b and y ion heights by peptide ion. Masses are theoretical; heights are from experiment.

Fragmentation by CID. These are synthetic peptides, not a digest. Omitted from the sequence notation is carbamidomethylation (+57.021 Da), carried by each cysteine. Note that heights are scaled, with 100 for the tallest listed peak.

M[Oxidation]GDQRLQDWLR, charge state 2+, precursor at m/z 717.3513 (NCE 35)
1) 205.064 (1) b2
2) 288.203 (1) y2
3) 320.091 (1) b3
4) 359.171 (1) b6++
5) 359.188 (1) y5++
6) 423.200 (1) b7++
7) 474.282 (67) y3
8) 480.714 (1) b8++
9) 493.780 (1) y7++
10) 557.809 (100) y8++
11) 573.753 (1) b9++
12) 589.309 (3) y4
13) 604.251 (1) b5
14) 615.323 (3) y9++
15) 630.296 (1) b10++
16) 830.452 (3) y6
17) 845.393 (1) b7
18) 960.420 (46) b8
19) 986.553 (1) y7
20) 1114.612 (1) y8
21) 1146.500 (1) b9
22) 1259.584 (4) b10
23) 1286.660 (1) y10

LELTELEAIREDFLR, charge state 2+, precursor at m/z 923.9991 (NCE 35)
1) 288.203 (1) y2
2) 356.218 (2) b3
3) 435.271 (66) y3
4) 457.266 (1) b4
5) 510.285 (13) y8++
6) 550.298 (17) y4
7) 574.807 (1) y9++
8) 586.308 (4) b5
9) 631.349 (31) y10++
10) 649.354 (1) b11++
11) 679.341 (12) y5
12) 695.870 (2) y11++
13) 699.392 (2) b6
14) 706.867 (1) b12++
15) 746.394 (6) y12++
16) 802.936 (84) y13++
17) 828.435 (5) b7
18) 835.442 (3) y6
19) 867.457 (4) y14++
20) 899.472 (3) b8
21) 948.526 (1) y7
22) 1012.556 (2) b9
23) 1019.563 (9) y8
24) 1148.606 (1) y9
25) 1168.657 (7) b10
26) 1261.690 (2) y10
27) 1297.700 (12) b11
28) 1390.733 (1) y11
29) 1412.727 (100) b12
30) 1491.780 (1) y12
31) 1559.795 (5) b13
32) 1604.864 (1) y13
33) 1672.879 (16) b14
34) 1733.907 (1) y14

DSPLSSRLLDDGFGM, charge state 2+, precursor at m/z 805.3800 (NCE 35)
1) 300.119 (1) b3
2) 354.148 (6) y3
3) 372.188 (1) b7++
4) 411.170 (6) y4
5) 413.203 (3) b4
6) 485.272 (1) b9++
7) 500.235 (2) b5
8) 512.250 (1) y9++
9) 526.197 (15) y5
10) 542.785 (2) b10++
11) 587.267 (7) b6
12) 599.282 (1) y11++
13) 600.299 (2) b11++
14) 628.810 (15) b12++
15) 641.224 (47) y6
16) 655.824 (2) y12++
17) 702.344 (59) b13++
18) 704.350 (56) y13++
19) 730.854 (67) b14++
20) 743.368 (16) b7
21) 747.867 (7) y14++
22) 754.308 (18) y7
23) 856.452 (21) b8
24) 867.392 (13) y8
25) 969.536 (100) b9
26) 1023.493 (6) y9
27) 1084.563 (43) b10
28) 1110.525 (10) y10
29) 1197.557 (14) y11
30) 1199.590 (24) b11
31) 1256.612 (17) b12
32) 1310.641 (1) y12
33) 1403.680 (11) b13
34) 1407.694 (10) y13
35) 1460.702 (2) b14
36) 1494.726 (1) y14

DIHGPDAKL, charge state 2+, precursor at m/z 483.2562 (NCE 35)
1) 212.103 (1) b4++
2) 229.118 (4) b2
3) 260.197 (4) y2
4) 272.160 (1) y5++
5) 331.234 (57) y3
6) 353.661 (1) b7++
7) 366.177 (31) b3
8) 369.201 (100) y7++
9) 417.709 (56) b8++
10) 423.199 (10) b4
11) 446.261 (1) y4
12) 520.251 (4) b5
13) 543.314 (9) y5
14) 600.335 (48) y6
15) 635.278 (70) b6
16) 706.315 (40) b7
17) 737.394 (11) y7
18) 834.410 (8) b8
19) 850.478 (1) y8

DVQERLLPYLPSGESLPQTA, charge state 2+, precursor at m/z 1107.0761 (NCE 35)
1) 343.161 (1) b3
2) 416.214 (14) y4
3) 472.204 (1) b4
4) 529.298 (2) y5
5) 614.340 (1) b10++
6) 616.330 (1) y6
7) 628.305 (3) b5
8) 706.383 (1) b12++
9) 741.389 (6) b6
10) 745.373 (1) y7
11) 799.415 (1) b14++
12) 802.394 (1) y8
13) 842.931 (1) b15++
14) 854.473 (100) b7
15) 871.478 (1) y16++
16) 889.426 (1) y9
17) 899.473 (2) b16++
18) 935.999 (1) y17++
19) 951.526 (2) b8
20) 986.479 (77) y10
21) 1000.028 (2) y18++
22) 1012.028 (3) b18++
23) 1049.563 (1) y19++
24) 1062.552 (10) b19++
25) 1099.563 (1) y11
26) 1114.589 (8) b9
27) 1227.673 (76) b10
28) 1262.626 (1) y12
29) 1324.726 (1) b11
30) 1359.679 (71) y13
31) 1411.758 (1) b12
32) 1468.779 (1) b13
33) 1472.763 (3) y14
34) 1585.847 (1) y15
35) 1597.822 (3) b14
36) 1684.854 (2) b15
37) 1741.948 (1) y16
38) 1797.938 (25) b16
39) 1870.991 (1) y17
40) 1894.991 (1) b17
41) 1999.049 (1) y18

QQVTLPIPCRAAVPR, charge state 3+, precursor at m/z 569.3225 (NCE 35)
1) 175.119 (4) y1
2) 186.124 (2) y3++
3) 221.642 (1) y4++
4) 257.124 (5) b2
5) 257.161 (5) y5++
6) 272.172 (7) y2
7) 335.211 (2) y6++
8) 356.193 (4) b3
9) 371.240 (4) y3
10) 415.227 (3) y7++
11) 442.277 (7) y4
12) 457.241 (2) b4
13) 463.753 (99) y8++
14) 513.314 (11) y5
15) 520.295 (11) y9++
16) 568.821 (4) y10++
17) 597.327 (1) b10++
18) 625.364 (32) y11++
19) 667.377 (4) b6
20) 668.364 (1) b12++
21) 669.415 (2) y6
22) 675.887 (100) y12++
23) 725.422 (62) y13++
24) 766.424 (7) b14++
25) 780.461 (1) b7
26) 789.451 (5) y14++
27) 829.446 (1) y7
28) 877.514 (1) b8
29) 926.499 (10) y8
30) 1037.545 (1) b9
31) 1039.583 (1) y9
32) 1335.720 (1) b12

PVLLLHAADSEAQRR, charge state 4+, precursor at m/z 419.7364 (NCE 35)
1) 166.114 (1) y2++
2) 175.119 (1) y1
3) 197.128 (6) b2
4) 220.458 (1) y5+++
5) 230.143 (1) y3++
6) 249.468 (1) y6+++
7) 265.662 (9) y4++
8) 310.213 (3) b3
9) 311.490 (1) y8+++
10) 330.183 (1) y5++
11) 331.220 (1) y2
12) 335.169 (1) y9+++
13) 337.223 (14) b6++
14) 372.742 (4) b7++
15) 373.699 (26) y6++
16) 380.855 (21) y10+++
17) 408.261 (2) b8++
18) 423.297 (2) b4
19) 431.212 (3) y7++
20) 456.244 (13) y12+++
21) 459.279 (1) y3
22) 465.774 (5) b9++
23) 466.731 (16) y8++
24) 493.939 (100) y13+++
25) 501.276 (2) b14+++
26) 502.249 (53) y9++
27) 509.290 (2) b10++
28) 526.962 (22) y14+++
29) 530.316 (1) y4
30) 536.381 (7) b5
31) 570.779 (19) y10++
32) 573.811 (1) b11++
33) 609.330 (1) b12++
34) 627.321 (20) y11++
35) 659.358 (1) y5
36) 673.359 (1) b13++
37) 673.440 (1) b6
38) 683.863 (11) y12++
39) 740.405 (1) y13++
40) 744.477 (1) b7
41) 746.390 (1) y6
42) 751.410 (1) b14++
43) 815.514 (1) b8
44) 861.417 (1) y7
45) 930.541 (1) b9
46) 932.454 (1) y8
47) 1003.492 (1) y9
48) 1017.573 (1) b10

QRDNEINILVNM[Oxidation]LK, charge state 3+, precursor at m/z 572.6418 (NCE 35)
1) 204.120 (1) y3++
2) 257.622 (1) b4++
3) 260.197 (2) y2
4) 261.141 (1) y4++
5) 285.167 (1) b2
6) 310.675 (1) y5++
7) 322.143 (2) b5++
8) 367.217 (11) y6++
9) 378.685 (8) b6++
10) 400.194 (1) b3
11) 407.232 (3) y3
12) 423.760 (10) y7++
13) 435.707 (22) b7++
14) 480.781 (19) y8++
15) 492.249 (100) b8++
16) 514.237 (2) b4
17) 521.275 (31) y4
18) 537.323 (6) y9++
19) 548.791 (52) b9++
20) 598.325 (20) b10++
21) 620.344 (89) y5
22) 643.279 (10) b5
23) 655.347 (4) b11++
24) 716.379 (2) y12++
25) 728.864 (8) b12++
26) 733.428 (75) y6
27) 756.363 (17) b6
28) 785.406 (23) b13++
29) 794.430 (1) y13++
30) 846.512 (11) y7
31) 870.406 (14) b7
32) 960.555 (16) y8
33) 983.490 (9) b8
34) 1073.639 (1) y9
35) 1096.575 (1) b9
36) 1195.643 (1) b10

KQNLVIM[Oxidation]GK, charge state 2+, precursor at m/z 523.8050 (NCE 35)
1) 147.113 (1) y1
2) 204.134 (18) y2
3) 257.161 (15) b2
4) 282.165 (1) y5++
5) 292.182 (1) b5++
6) 348.724 (1) b6++
7) 351.170 (32) y3
8) 371.204 (5) b3
9) 395.728 (1) y7++
10) 422.241 (3) b7++
11) 450.752 (43) b8++
12) 459.758 (22) y8++
13) 464.254 (59) y4
14) 484.288 (44) b4
15) 563.322 (38) y5
16) 583.356 (23) b5
17) 676.406 (22) y6
18) 696.440 (23) b6
19) 790.449 (81) y7
20) 843.476 (18) b7
21) 900.497 (17) b8
22) 918.508 (100) y8

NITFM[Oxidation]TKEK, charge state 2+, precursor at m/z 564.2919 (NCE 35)
1) 228.134 (15) b2
2) 253.153 (1) y4++
3) 276.155 (3) y2
4) 326.670 (1) y5++
5) 329.182 (4) b3
6) 400.205 (1) y6++
7) 404.250 (1) y3
8) 426.718 (1) b7++
9) 450.728 (28) y7++
10) 505.298 (6) y4
11) 507.270 (8) y8++
12) 623.286 (1) b5
13) 652.333 (8) y5
14) 724.333 (1) b6
15) 799.402 (24) y6
16) 852.428 (3) b7
17) 900.450 (100) y7
18) 981.471 (8) b8
19) 1013.534 (1) y8

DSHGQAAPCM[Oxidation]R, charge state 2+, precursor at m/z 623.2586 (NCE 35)
1) 175.119 (1) y1
2) 203.066 (1) b2
3) 263.106 (1) b5++
4) 322.154 (10) y2
5) 340.125 (15) b3
6) 361.160 (1) y6++
7) 397.147 (10) b4
8) 425.189 (3) y7++
9) 482.185 (6) y3
10) 522.229 (88) y9++
11) 525.205 (45) b5
12) 536.203 (1) b10++
13) 565.745 (30) y10++
14) 579.238 (100) y4
15) 596.242 (43) b6
16) 650.275 (54) y5
17) 667.279 (69) b7
18) 721.312 (47) y6
19) 764.332 (4) b8
20) 849.371 (10) y7
21) 906.392 (43) y8
22) 924.363 (2) b9
23) 1043.451 (1) y9
24) 1071.398 (4) b10

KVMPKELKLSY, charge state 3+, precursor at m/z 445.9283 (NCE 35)
1) 180.109 (1) b3++
2) 182.081 (13) y1
3) 228.171 (1) b2
4) 269.113 (6) y2
5) 292.683 (2) b5++
6) 312.192 (1) y5++
7) 357.204 (4) b6++
8) 359.211 (6) b3
9) 376.713 (3) y6++
10) 382.197 (1) y3
11) 440.761 (100) y7++
12) 456.264 (3) b4
13) 477.794 (1) b8++
14) 489.287 (10) y8++
15) 510.292 (5) y4
16) 534.336 (4) b9++
17) 554.807 (18) y9++
18) 577.852 (8) b10++
19) 584.359 (7) b5
20) 604.341 (25) y10++
21) 623.376 (14) y5
22) 713.401 (1) b6
23) 752.419 (11) y6
24) 826.486 (1) b7
25) 880.514 (1) y7
26) 954.581 (1) b8
27) 977.567 (2) y8

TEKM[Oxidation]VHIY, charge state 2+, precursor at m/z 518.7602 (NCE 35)
1) 182.081 (19) y1
2) 231.098 (13) b2
3) 266.150 (2) y4++
4) 295.165 (17) y2
5) 303.152 (1) b5++
6) 339.668 (2) y5++
7) 359.193 (2) b3
8) 371.681 (46) b6++
9) 403.715 (27) y6++
10) 428.223 (100) b7++
11) 432.224 (13) y3
12) 468.236 (3) y7++
13) 506.228 (3) b4
14) 531.293 (1) y4
15) 605.296 (7) b5
16) 678.328 (14) y5
17) 742.355 (35) b6
18) 806.423 (18) y6
19) 855.439 (16) b7
20) 935.466 (1) y7

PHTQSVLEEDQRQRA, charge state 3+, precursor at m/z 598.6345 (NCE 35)
1) 235.119 (29) b2
2) 246.156 (1) y2
3) 265.662 (1) y4++
4) 329.691 (27) y5++
5) 336.167 (1) b3
6) 374.215 (1) y3
7) 382.208 (1) b7++
8) 387.204 (3) y6++
9) 451.726 (6) y7++
10) 464.225 (1) b4
11) 511.251 (1) b9++
12) 516.247 (1) y8++
13) 530.316 (1) y4
14) 551.257 (1) b5
15) 568.765 (3) b10++
16) 572.789 (2) y9++
17) 622.323 (2) y10++
18) 650.326 (1) b6
19) 658.374 (3) y5
20) 665.839 (7) y11++
21) 729.868 (12) y12++
22) 763.410 (3) b7
23) 774.874 (1) b13++
24) 780.392 (100) y13++
25) 848.922 (6) y14++
26) 892.452 (1) b8
27) 902.444 (1) y7
28) 1021.495 (1) b9
29) 1031.486 (1) y8
30) 1136.522 (3) b10
31) 1264.580 (1) b11